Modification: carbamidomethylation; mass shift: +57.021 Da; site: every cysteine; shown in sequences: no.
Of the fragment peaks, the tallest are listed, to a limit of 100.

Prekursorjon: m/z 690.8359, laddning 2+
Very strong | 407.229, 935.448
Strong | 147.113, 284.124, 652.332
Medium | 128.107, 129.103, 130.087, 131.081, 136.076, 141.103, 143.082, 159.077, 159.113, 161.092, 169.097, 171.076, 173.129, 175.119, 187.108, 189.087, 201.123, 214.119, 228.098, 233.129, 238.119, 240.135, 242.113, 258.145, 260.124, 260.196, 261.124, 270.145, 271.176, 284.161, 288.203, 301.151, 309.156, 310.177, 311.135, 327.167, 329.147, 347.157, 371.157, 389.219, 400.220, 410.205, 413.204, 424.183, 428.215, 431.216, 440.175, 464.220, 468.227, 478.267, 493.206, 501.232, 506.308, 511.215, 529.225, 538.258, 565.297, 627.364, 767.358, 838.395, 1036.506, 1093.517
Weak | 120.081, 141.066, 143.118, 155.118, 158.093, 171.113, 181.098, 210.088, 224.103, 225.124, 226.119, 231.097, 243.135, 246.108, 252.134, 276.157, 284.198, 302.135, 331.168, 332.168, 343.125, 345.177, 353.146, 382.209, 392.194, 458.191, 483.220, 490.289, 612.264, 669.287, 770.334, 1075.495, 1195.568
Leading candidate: VSTGTPADSSAPYK
Confidence in the match: 0.99
Other candidates: none found
Theoretical neutral mass: 1379.6569 Da
Share of listed intensity explained: 64%
Backbone bonds with an ion: 12 of 13
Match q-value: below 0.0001
Protein match: Nucleotide sugar epimerase (wbnF, B4F144)
Protein positions: 244-257
Species: Proteus mirabilis
Measured neutral mass: 1379.657 Da
Residues the ladder does not order: V1-S2
Labelled peaks:
* 147.113 = y1
* 310.177 = y2
* 407.229 = y3
* 478.267 = y4
* 565.297 = y5
* 652.332 = y6
* 767.358 = y7
* 838.395 = y8
* 935.448 = y9
* 468.227 = y9^2+
* 1093.517 = y11
* 187.108 = b2
* 345.177 = b4
* 129.103 = y1-18
* 130.087 = y1-17
* 389.219 = y3-18
* 538.258 = y11-18^2+
* 169.097 = b2-18
* 270.145 = b3-18
* 327.167 = b4-18
* 428.215 = b5-18
* 159.113 = a2
* 131.081 = internal-TG-28
* 141.066 = internal-TG-18
* 159.077 = internal-TG
* 161.092 = internal-ST-28
* 171.076 = internal-ST-18
* 189.087 = internal-ST
* 228.098 = internal-STG-18
* 233.129 = internal-PY-28
* 242.113 = internal-TGT-18
* 246.108 = internal-STG
* 260.124 = internal-TGT
* 261.124 = internal-PY
* 284.124 = internal-PAD
* 347.157 = internal-STGT
* 371.157 = internal-PADS
* 458.191 = internal-PADSS
* 529.225 = internal-PADSSA
* 136.076 = Imm-Y

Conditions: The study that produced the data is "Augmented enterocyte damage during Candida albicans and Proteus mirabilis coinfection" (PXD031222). Organisms in this study: Candida albicans and Proteus mirabilis HI4320. The sample: strain: HI4320; medium: KBM cell culture medium; treatment: none (unconditioned medium); time: 5 h. The proteins had been digested by trypsin. Which instrument? Q Exactive HF.